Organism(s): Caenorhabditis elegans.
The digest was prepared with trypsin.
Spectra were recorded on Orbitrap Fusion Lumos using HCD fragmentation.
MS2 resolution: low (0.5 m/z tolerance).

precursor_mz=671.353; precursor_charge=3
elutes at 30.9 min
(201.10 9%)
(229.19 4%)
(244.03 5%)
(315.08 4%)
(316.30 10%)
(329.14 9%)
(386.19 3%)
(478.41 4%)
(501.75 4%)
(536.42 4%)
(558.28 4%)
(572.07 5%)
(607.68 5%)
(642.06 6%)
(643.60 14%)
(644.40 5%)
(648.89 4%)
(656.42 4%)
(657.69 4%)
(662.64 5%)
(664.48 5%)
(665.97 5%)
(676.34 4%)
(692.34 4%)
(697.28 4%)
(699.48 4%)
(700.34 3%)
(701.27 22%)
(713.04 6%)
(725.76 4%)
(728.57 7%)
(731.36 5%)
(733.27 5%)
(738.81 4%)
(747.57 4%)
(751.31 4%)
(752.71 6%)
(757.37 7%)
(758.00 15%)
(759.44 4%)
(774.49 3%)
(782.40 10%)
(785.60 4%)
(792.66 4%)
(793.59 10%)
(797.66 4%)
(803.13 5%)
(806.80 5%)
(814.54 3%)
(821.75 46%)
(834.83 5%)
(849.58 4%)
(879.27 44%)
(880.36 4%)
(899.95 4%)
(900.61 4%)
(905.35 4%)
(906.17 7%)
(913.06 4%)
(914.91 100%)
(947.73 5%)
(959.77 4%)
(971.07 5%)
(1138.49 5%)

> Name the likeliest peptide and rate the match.
AIADGAIDAVITSDVRDGPR, probability 99%

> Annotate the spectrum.
329.14 -> y(3); 699.48 -> y(6); 814.54 -> y(7); 558.28 -> y(10)^2; 643.60 -> y(12)^2; 701.27 -> y(13)^2; 757.37 -> y(14)^2; 821.75 -> y(16)^2; 879.27 -> y(17)^2; 914.91 -> y(18)^2; 971.07 -> y(19)^2

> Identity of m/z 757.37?
That's y(14)^2 at m/z 757.37, in other words the last 14 residues (IDAVITSDVRDGPR), charge 2+.

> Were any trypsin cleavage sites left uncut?
1 found, after R16.